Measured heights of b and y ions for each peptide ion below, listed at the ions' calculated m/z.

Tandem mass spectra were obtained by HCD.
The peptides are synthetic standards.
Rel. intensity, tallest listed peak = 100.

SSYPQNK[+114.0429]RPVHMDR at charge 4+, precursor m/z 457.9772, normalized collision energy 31
* 175.071   6 b2
* 175.119   7 y1
* 421.186   3 y3
* 455.737   1 y7 2+
* 465.574   1 y10 3+
* 497.925   100 y11 3+
* 552.279   14 y12 3+
* 558.245   2 y4
* 576.806   3 y8 2+
* 633.828   16 y9 2+
* 697.857   18 y10 2+
* 746.383   21 y11 2+
* 754.366   3 y6

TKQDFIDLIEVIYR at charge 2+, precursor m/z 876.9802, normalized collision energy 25
* 175.119   17 y1
* 230.150   97 b2
* 338.182   34 y2
* 358.208   38 b3
* 451.266   35 y3
* 473.235   40 b4
* 550.335   27 y4
* 620.304   33 b5
* 679.377   59 y5
* 733.388   66 b6
* 762.409   20 y12 2+
* 792.461   39 y6
* 826.456   22 y13 2+
* 848.415   33 b7
* 905.545   49 y7
* 961.499   22 b8
* 1020.572   100 y8
* 1074.583   28 b9
* 1133.656   66 y9
* 1203.626   11 b10
* 1280.725   43 y10
* 1302.694   12 b11
* 1395.752   59 y11
* 1415.778   9 b12
* 1523.810   77 y12

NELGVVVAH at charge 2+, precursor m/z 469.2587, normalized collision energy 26
* 156.077   26 y1
* 227.114   24 y2
* 244.093   89 b2
* 326.182   18 y3
* 347.716   2 y7 2+
* 357.177   34 b3
* 414.198   7 b4
* 425.251   31 y4
* 513.267   3 b5
* 524.319   13 y5
* 581.341   100 y6
* 612.335   1 b6
* 694.425   93 y7
* 823.467   2 y8

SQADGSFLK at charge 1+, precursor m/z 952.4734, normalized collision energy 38
* 147.113   34 y1
* 216.098   100 b2
* 260.197   47 y2
* 287.135   20 b3
* 402.162   10 b4
* 407.265   20 y3
* 459.183   9 b5
* 494.297   14 y4
* 546.215   7 b6
* 551.319   28 y5
* 666.346   10 y6
* 737.383   12 y7

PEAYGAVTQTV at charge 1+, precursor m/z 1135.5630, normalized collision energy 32
* 118.086   2 y1
* 219.134   2 y2
* 227.103   33 b2
* 298.140   82 b3
* 347.193   7 y3
* 448.240   6 y4
* 461.203   26 b4
* 518.225   14 b5
* 547.309   2 y5
* 589.262   100 b6
* 688.330   49 b7
* 789.378   17 b8
* 838.430   2 y8
* 917.436   12 b9
* 1018.484   6 b10

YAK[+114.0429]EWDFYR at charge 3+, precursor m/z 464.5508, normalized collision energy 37
* 175.119   52 y1
* 235.108   23 b2
* 243.129   3 y3 2+
* 338.182   44 y2
* 477.246   11 b3
* 485.251   100 y3
* 600.278   73 y4
* 606.288   4 b4
* 786.357   38 y5
* 915.400   30 y6

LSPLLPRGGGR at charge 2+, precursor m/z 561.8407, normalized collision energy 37
* 175.119   22 y1
* 201.123   18 b2
* 298.176   16 b3
* 300.172   13 y6 2+
* 346.183   7 y4
* 356.714   8 y7 2+
* 411.260   8 b4
* 461.783   100 y9 2+
* 502.284   2 y5
* 505.299   42 y10 2+
* 599.337   15 y6
* 712.421   3 y7
* 825.505   2 y8
* 922.558   10 y9

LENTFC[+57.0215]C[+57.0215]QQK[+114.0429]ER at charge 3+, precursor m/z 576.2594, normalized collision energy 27
* 175.119   13 y1
* 243.134   57 b2
* 304.162   17 y2
* 337.683   1 y4 2+
* 357.177   8 b3
* 458.225   5 b4
* 481.727   9 y6 2+
* 546.299   31 y3
* 561.743   34 y7 2+
* 605.293   5 b5
* 635.277   47 y8 2+
* 674.358   31 y4
* 685.801   43 y9 2+
* 712.308   1 b10 2+
* 742.822   100 y10 2+
* 765.324   2 b6
* 802.417   18 y5
* 807.343   35 y11 2+
* 962.447   23 y6
* 1122.478   24 y7
* 1181.471   2 b9
* 1269.546   8 y8

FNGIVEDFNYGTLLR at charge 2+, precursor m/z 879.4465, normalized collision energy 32
* 175.119   12 y1
* 262.119   39 b2
* 288.203   4 y2
* 319.140   96 b3
* 401.287   5 y3
* 432.224   11 b4
* 502.335   3 y4
* 531.293   2 b5
* 559.356   17 y5
* 722.420   13 y6
* 836.462   21 y7
* 983.531   38 y8
* 1098.558   43 y9
* 1227.600   75 y10
* 1326.669   100 y11
* 1439.753   5 y12
* 1496.774   17 y13

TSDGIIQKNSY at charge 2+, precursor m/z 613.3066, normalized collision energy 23
* 182.081   21 y1
* 189.087   25 b2
* 269.113   29 y2
* 304.114   13 b3
* 361.135   24 b4
* 383.156   5 y3
* 474.219   46 b5
* 479.254   8 b9 2+
* 511.251   33 y4
* 519.267   5 y9 2+
* 522.770   41 b10 2+
* 562.783   4 y10 2+
* 587.304   23 b6
* 639.310   48 y5
* 715.362   9 b7
* 752.394   100 y6
* 843.457   7 b8
* 865.478   9 y7
* 922.499   20 y8
* 957.500   19 b9
* 1037.526   28 y9
* 1044.532   18 b10
* 1124.558   4 y10

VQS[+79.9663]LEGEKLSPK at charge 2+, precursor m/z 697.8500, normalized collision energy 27
* 147.113   8 y1
* 228.134   70 b2
* 244.166   100 y2
* 331.198   60 y3
* 395.133   17 b3
* 444.282   17 y4
* 500.787   7 y9 2+
* 572.377   30 y5
* 584.286   35 y10 2+
* 637.259   13 b5
* 648.316   17 y11 2+
* 701.419   8 y6
* 758.441   83 y7
* 823.323   4 b7
* 887.483   72 y8
* 951.418   5 b8
* 1000.567   52 y9
* 1064.502   15 b9
* 1151.534   19 b10
* 1167.566   55 y10

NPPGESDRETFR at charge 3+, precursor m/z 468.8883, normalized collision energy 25
* 212.103   4 b2
* 354.693   2 y5 2+
* 455.723   2 y7 2+
* 520.244   1 y8 2+
* 548.755   15 y9 2+
* 597.281   100 y10 2+
* 645.807   4 y11 2+